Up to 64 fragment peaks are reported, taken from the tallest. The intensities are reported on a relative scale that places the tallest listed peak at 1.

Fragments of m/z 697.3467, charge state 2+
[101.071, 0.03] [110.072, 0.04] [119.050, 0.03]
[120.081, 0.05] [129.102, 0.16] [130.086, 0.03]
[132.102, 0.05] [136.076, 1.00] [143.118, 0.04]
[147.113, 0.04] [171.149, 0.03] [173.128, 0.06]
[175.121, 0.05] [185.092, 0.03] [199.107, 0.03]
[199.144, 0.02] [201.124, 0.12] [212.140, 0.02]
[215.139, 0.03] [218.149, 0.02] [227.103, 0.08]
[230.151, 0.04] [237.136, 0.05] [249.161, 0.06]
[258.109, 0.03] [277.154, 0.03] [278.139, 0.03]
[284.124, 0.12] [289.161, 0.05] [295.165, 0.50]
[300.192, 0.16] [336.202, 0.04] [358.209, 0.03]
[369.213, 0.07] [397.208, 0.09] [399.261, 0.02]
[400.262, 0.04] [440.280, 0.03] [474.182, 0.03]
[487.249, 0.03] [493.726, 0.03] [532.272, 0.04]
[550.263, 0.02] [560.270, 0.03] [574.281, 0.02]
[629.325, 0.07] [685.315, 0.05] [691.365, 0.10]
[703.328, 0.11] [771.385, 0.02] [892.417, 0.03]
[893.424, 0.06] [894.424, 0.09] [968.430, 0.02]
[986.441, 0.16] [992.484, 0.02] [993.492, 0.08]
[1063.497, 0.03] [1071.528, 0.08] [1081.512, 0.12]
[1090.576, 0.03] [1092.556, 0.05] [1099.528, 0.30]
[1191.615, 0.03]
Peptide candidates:
#1 TKQESEPEGLYL (0.99)
PTMs: none
Mass error: +1.1 ppm
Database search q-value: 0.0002
Protein match: 26S proteasome regulatory subunit 4 homolog (BJF96_g9708, A0A2J8E6A7)
Residues: 448-459
Protein's organism: Verticillium dahliae
Order not shown by the fragments: T1-K2, P7-G9
Ion assignments:
* 132.10 = y1
* 295.17 = y2
* 691.37 = y6
* 230.15 = b2
* 358.21 = b3
* 487.25 = b4
* 574.28 = b5
* 703.33 = b6
* 986.44 = b9
* 493.73 = b9++
* 1099.53 = b10
* 550.26 = b10++
* 277.15 = y2-H2O
* 212.14 = b2-H2O
* 685.32 = b6-H2O
* 968.43 = b9-H2O
* 1081.51 = b10-H2O
* 1071.53 = a10
* 199.11 = internal EP-CO
* 227.10 = internal EP
* 258.11 = internal QE
* 284.12 = internal PEG
* 397.21 = internal PEGL
* 474.18 = internal QESE
* 560.27 = internal PEGLY
* 101.07 = imm Q
* 136.08 = imm Y

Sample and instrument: Sample: Verticillium dahliae JR2. Experimental condition: strain: JR2; material: mycelium; medium: simulated xylem medium; time: 2 days; extract: GFP pull-down eluate. Peptides were produced with trypsin as the protease. Acquisition instrument: Q Exactive HF. Multiply charged fragments may be listed at their singly charged m/z, since the data were charge-deconvoluted.